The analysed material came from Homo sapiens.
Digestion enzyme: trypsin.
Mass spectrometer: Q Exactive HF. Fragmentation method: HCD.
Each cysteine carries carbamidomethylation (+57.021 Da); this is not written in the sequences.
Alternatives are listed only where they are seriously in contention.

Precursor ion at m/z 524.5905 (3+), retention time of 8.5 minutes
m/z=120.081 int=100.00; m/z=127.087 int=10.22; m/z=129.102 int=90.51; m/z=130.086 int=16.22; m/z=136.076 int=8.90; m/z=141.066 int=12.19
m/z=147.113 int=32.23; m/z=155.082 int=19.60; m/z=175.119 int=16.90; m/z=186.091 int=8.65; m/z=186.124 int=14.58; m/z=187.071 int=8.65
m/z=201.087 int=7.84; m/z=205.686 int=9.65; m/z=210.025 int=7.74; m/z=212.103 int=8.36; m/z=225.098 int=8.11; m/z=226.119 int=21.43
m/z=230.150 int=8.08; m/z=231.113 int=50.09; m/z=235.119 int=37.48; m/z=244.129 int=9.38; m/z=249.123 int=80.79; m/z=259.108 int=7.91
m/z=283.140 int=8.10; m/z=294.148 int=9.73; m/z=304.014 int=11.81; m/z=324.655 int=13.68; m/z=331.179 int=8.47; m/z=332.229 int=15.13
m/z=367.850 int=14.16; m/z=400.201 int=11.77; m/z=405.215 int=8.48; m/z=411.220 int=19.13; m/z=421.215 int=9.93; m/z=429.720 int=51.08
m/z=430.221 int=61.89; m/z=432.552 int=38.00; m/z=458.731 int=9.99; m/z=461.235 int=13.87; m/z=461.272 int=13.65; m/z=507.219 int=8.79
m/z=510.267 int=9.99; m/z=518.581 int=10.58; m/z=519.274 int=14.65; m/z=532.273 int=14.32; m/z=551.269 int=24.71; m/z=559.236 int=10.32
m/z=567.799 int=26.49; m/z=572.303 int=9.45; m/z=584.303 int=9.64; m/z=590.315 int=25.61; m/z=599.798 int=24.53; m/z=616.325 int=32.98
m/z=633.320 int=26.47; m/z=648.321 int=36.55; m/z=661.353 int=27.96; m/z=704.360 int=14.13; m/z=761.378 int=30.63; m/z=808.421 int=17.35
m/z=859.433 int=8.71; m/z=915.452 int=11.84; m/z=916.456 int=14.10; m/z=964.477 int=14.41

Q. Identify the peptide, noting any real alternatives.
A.
#1 EFPPHSTKPQEM[+15.9949]K, high

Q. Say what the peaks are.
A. 120.08 imm. F, 129.10 y(1)-H2O, 130.09 y(1)-NH3, 147.11 y(1), 230.15 y(2)-CH4SO, 249.12 a(2), 259.11 b(2)-H2O, 294.15 y(2), 324.66 y(5)++, 400.20 y(10)+++, 430.22 y(7)-H2O++, 432.55 y(11)+++, 518.58 precursor-H2O+++, 519.27 y(9)-CH4SO++, 551.27 y(9)++, 567.80 y(10)-CH4SO++, 584.30 y(5)-CH4SO, 599.80 y(10)++, 616.33 y(11)-CH4SO++, 648.32 y(11)++, 859.43 y(7)-H2O, 964.48 y(8)
Probably co-isolated: MGPGATAGGAEK (2+, m/z 523.75): 461.24 y(5), 532.27 y(6), 633.32 y(7), 704.36 y(8), 761.38 y(9), 915.45 y(11)